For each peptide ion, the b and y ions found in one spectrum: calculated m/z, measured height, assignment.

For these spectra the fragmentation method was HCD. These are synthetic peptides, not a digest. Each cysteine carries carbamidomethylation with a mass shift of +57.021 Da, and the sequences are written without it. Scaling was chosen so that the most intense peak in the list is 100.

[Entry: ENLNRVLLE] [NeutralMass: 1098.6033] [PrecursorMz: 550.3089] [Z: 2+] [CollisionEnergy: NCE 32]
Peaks
148.060 : 83 y1
244.093 : 23 b2
261.145 : 71 y2
363.698 : 10 b6²⁺
627.321 : 20 b5
629.398 : 10 y5
726.389 : 55 b6
743.441 : 49 y6
839.473 : 100 b7
856.525 : 49 y7
952.557 : 21 b8
970.568 : 11 y8
END

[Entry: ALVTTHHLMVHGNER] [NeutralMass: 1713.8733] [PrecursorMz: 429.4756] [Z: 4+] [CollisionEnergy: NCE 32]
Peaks
175.119 : 31 y1
185.128 : 45 b2
284.197 : 2 b3
306.646 : 70 y5²⁺
356.180 : 14 y6²⁺
364.850 : 6 y9³⁺
410.537 : 55 y10³⁺
414.225 : 12 b11³⁺
418.204 : 8 y3
421.701 : 11 y7²⁺
444.219 : 30 y11³⁺
475.226 : 100 y4
477.902 : 58 y12³⁺
478.243 : 67 y8²⁺
510.925 : 48 y13³⁺
546.772 : 81 y9²⁺
548.619 : 3 y14³⁺
612.285 : 70 y5
615.301 : 39 y10²⁺
665.825 : 27 y11²⁺
711.353 : 28 y6
716.349 : 36 y12²⁺
765.883 : 3 y13²⁺
822.425 : 2 y14²⁺
842.394 : 41 y7
955.478 : 30 y8
1092.537 : 16 y9
END

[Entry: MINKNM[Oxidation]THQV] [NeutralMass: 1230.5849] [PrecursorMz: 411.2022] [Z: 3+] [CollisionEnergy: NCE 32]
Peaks
118.086 : 26 y1
245.132 : 28 b2
246.145 : 52 y2
383.204 : 62 y3
437.216 : 59 y7²⁺
484.251 : 36 y4
494.237 : 93 y8²⁺
550.779 : 28 y9²⁺
631.287 : 33 y5
745.330 : 100 y6
873.425 : 30 y7
END

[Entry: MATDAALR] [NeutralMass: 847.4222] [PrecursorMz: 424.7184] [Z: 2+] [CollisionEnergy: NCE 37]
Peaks
175.119 : 45 y1
203.085 : 20 b2
288.203 : 10 y2
304.133 : 3 b3
359.240 : 16 y3
430.277 : 100 y4
545.304 : 34 y5
646.352 : 51 y6
717.389 : 42 y7
END

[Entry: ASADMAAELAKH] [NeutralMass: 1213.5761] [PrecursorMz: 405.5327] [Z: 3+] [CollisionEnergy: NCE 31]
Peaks
156.077 : 100 y1
159.076 : 76 b2
234.650 : 3 y4²⁺
284.172 : 29 y2
299.171 : 2 y5²⁺
334.690 : 12 y6²⁺
345.140 : 9 b4
355.209 : 29 y3
370.208 : 21 y7²⁺
435.729 : 25 y8²⁺
468.293 : 28 y4
476.181 : 7 b5
493.242 : 24 y9²⁺
528.761 : 15 y10²⁺
547.218 : 3 b6
572.277 : 10 y11²⁺
597.336 : 26 y5
668.373 : 57 y6
739.410 : 52 y7
870.450 : 10 y8
985.477 : 9 y9
END

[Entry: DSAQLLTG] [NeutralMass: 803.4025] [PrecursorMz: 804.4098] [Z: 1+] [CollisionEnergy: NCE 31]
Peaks
177.087 : 7 y2
203.066 : 19 b2
274.103 : 24 b3
402.162 : 100 b4
515.246 : 79 b5
628.330 : 8 b6
END